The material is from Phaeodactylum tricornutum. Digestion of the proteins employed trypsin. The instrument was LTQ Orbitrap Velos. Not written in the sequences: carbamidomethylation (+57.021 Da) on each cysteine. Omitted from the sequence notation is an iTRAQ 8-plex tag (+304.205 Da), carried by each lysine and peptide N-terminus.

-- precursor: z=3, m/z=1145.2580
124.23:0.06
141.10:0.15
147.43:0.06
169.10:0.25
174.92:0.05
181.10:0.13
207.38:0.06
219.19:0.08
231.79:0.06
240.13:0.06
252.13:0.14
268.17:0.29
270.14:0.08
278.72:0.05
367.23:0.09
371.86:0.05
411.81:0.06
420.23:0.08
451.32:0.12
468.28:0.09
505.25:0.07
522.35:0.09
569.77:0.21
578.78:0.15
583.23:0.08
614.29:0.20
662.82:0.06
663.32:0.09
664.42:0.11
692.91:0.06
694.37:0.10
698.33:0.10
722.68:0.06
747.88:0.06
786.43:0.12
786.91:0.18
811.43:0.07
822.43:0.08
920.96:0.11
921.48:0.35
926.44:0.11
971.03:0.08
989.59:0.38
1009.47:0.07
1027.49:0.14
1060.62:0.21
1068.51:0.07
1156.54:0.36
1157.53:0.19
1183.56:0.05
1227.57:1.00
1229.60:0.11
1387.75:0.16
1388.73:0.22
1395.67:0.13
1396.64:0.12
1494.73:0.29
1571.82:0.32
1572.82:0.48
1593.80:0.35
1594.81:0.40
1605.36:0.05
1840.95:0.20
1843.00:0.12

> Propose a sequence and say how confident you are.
{"YATGNDTEAPAVVPTAPSPDDAPEVAAAK": "almost certain, 99%"}

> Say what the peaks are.
141.10  internal-AP-CO
169.10  internal-AP
240.13  internal-APA
252.13  internal-PTA-H2O
268.17  internal-PAV
270.14  internal-PTA
367.23  internal-PAVV
451.32  y1
468.28  b1
522.35  y2
583.23  internal-PSPDDA
664.42  y4
694.37  y11++
786.43  y13++
811.43  b5
926.44  b6
989.59  y7
1027.49  b7
1060.62  y8
1156.54  b8
1227.57  b9
1387.75  y11
1395.67  b11
1494.73  b12
1571.82  y13
1572.82  y13 iso1
1593.80  b13
1594.81  b13 iso1
1840.95  y16

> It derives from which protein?
TNase-like domain-containing protein (PHATRDRAFT_50440, B7GE46), residues 146 to 174.

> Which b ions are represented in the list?
b1, b5, b6, b7, b8, b9, b11, b12 and b13.